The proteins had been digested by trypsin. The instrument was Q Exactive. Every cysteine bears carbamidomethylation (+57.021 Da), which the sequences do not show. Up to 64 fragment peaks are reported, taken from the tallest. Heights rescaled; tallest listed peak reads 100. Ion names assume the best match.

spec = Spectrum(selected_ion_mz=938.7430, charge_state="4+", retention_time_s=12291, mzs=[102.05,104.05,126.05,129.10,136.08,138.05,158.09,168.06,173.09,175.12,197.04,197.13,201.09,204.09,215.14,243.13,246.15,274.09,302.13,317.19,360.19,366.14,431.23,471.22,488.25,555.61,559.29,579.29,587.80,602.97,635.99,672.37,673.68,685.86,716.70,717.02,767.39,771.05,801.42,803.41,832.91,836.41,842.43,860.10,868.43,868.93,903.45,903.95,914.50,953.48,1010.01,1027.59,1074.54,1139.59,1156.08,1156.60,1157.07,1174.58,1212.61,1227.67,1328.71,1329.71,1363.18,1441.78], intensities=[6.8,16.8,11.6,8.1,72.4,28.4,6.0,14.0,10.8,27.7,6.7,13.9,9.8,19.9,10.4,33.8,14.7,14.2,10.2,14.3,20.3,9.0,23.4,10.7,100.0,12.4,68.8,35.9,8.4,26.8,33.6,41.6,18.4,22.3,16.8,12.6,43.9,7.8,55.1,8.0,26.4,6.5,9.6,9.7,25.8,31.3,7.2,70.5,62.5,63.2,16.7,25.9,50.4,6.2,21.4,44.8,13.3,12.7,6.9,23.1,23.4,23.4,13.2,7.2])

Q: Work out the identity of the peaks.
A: y1 +R (175.12); y2 +A (246.15); y3 +A (317.19); y4 +N (431.23); y5 +G (488.25); y6 +A (559.29); y7 +L (672.37); y8 +E (801.42); y9 +L (914.50); y10 +I (1027.59); y12 +AE (1227.67); y13 +T (1328.71); y14 +L (1441.78); b12 (1174.58); b12²⁺ (587.80); b14²⁺ +PV (685.86); b15²⁺ +Y (767.39); b16²⁺ +M (832.91); b16³⁺ (555.61); b17²⁺ +A (868.43); b17³⁺ (579.29); b18²⁺ +A (903.95); b18³⁺ (602.97); b19²⁺ +V (953.48); b19³⁺ (635.99); b20³⁺ +L (673.68); b21²⁺ +E (1074.54); b21³⁺ (716.70); b22²⁺ +Y (1156.08); b22³⁺ (771.05); b23²⁺ +L (1212.61); b24³⁺ +T (842.43); b26²⁺ +AE (1363.18); y1-NH3 (158.09); y5-NH3 (471.22); y11-NH3 (1139.59); internal TA (173.09); internal PV (197.13); internal AE (201.09); internal LT (215.14); internal LE (243.13); internal TAE (302.13); internal PVY (360.19); immonium E (102.05); immonium M (104.05); immonium Y (136.08); b17²⁺ iso1 (868.93); y13 iso1 (1329.71)

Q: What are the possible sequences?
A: KGNYAERVGAGAPVYMAAVLEYLTAEILELAGNAAR
Conf.: very high